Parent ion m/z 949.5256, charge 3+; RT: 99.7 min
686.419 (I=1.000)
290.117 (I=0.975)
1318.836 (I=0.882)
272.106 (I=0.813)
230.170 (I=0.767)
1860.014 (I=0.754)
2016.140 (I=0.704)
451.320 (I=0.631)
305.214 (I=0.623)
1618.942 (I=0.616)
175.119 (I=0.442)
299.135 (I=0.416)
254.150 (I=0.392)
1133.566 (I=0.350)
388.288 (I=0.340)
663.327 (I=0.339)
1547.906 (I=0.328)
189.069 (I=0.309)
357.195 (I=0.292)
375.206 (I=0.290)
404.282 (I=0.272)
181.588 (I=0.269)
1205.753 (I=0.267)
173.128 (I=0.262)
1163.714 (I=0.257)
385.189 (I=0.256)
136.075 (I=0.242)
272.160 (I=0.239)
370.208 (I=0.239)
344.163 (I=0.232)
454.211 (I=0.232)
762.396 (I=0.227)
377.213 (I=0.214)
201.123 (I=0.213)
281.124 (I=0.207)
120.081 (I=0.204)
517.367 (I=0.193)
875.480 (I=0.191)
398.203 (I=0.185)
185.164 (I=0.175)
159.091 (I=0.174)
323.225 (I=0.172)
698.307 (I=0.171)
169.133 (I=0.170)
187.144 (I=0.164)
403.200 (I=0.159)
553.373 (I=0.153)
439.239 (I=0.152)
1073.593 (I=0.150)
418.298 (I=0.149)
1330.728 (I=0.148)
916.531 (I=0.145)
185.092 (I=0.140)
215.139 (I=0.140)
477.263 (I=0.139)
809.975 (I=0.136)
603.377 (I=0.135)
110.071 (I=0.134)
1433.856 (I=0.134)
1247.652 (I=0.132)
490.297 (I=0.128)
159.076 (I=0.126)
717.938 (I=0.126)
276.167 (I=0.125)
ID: MGTLVSLEPSNVANDISK[TMTpro]PVLTTR 0.99
Elemental formula: C117[13C]7H213N31[15N]2O40S
Calculated monoisotopic mass: 2845.5544 Da
Error: +0.2 ppm
Share of listed intensity explained: 58%
Bonds covered: 15 of 23
Measured neutral mass: 2845.555 Da
Order not fixed by the main ion series: M1-G2, V5-E8, P9-S10, N11-V12, S17-K18, P19-V20
Fragment assignments:
m/z 159.076: int GT
m/z 173.128: int SL-CO
m/z 175.119: y1
m/z 185.092: int PS
m/z 187.144: int TL-CO
m/z 189.069: b2
m/z 201.123: int SL
m/z 215.139: int TL
m/z 254.150: int GTL-H2O
m/z 272.106: b3-H2O
m/z 272.160: int GTL
m/z 276.167: y2
m/z 281.124: int PSN-H2O
m/z 290.117: b3
m/z 299.135: int PSN
m/z 305.214: intact tag
m/z 375.206: a4
m/z 377.213: y3
m/z 385.189: b4-H2O
m/z 398.203: int PSNV
m/z 403.200: b4
m/z 490.297: y4
m/z 603.377: y8++
m/z 686.419: y6
m/z 809.975: y12++
m/z 916.531: y14++
m/z 1205.753: y8
m/z 1318.836: y9
m/z 1433.856: y10
m/z 1547.906: y11
m/z 1618.942: y12
m/z 2016.140: y16

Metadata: Taxon: Mus musculus. The sample: material: chondrocytes; extract: total protein (unenriched); fraction: 05. Digested with trypsin. Which instrument? Orbitrap Fusion Lumos.